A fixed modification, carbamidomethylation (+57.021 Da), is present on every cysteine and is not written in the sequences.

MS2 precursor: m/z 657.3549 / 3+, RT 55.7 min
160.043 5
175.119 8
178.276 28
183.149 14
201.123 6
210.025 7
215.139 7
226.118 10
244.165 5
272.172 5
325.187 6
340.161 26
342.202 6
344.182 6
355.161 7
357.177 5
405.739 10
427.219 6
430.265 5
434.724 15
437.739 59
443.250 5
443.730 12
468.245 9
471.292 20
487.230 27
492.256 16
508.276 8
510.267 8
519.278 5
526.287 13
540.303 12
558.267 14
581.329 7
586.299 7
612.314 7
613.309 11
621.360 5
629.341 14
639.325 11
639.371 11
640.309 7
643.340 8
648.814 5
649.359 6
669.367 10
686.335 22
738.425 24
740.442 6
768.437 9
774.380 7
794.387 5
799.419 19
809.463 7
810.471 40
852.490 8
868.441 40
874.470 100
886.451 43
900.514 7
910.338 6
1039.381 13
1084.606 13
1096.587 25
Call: K(ac)KEEEISPIPQELLM(ox)K
ID confidence: 0.25
Other candidates: KK(ac)EEEISPIPQELLM(ox)K (0.15); anything else (0.60)
Positional isomers that this scan does not fully resolve.
Observed mass: 1969.043 Da
Peak annotations, assuming the first: int IS = 201.123 | int PQ = 226.118 | y5^2 = 325.187 | int PQE = 355.161 | y7-CH4SO^2 = 405.739 | int EISP = 427.219 | b7-H2O^2 = 434.724 | y7^2 = 437.739 | b7^2 = 443.730 | int IPQE = 468.245 | b8^2 = 492.256 | int PQELL = 581.329 | y5 = 649.359 | b5 = 686.335 | b6 = 799.419 | y7-CH4SO = 810.471 | b7-H2O = 868.441 | y7 = 874.470 | b7 = 886.451 | y9 = 1084.606 | b9 = 1096.587

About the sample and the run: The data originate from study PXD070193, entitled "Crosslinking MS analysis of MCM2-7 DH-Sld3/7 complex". Organism of origin: Saccharomyces cerevisiae. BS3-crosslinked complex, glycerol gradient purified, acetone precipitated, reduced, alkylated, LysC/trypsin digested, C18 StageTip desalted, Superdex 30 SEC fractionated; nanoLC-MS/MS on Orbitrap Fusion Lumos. Sample details: run type: fraction series; material: purified MCM2-7 double hexamer-Sld3/Sld7 protein complex; treatment: BS3 crosslinking; dose: 5 mM BS3; extract: tryptic peptides, size exclusion enriched crosslinked peptides; fraction: SEC fraction 9. Proteins were cut into peptides with trypsin. Spectrometer: Orbitrap Fusion Lumos.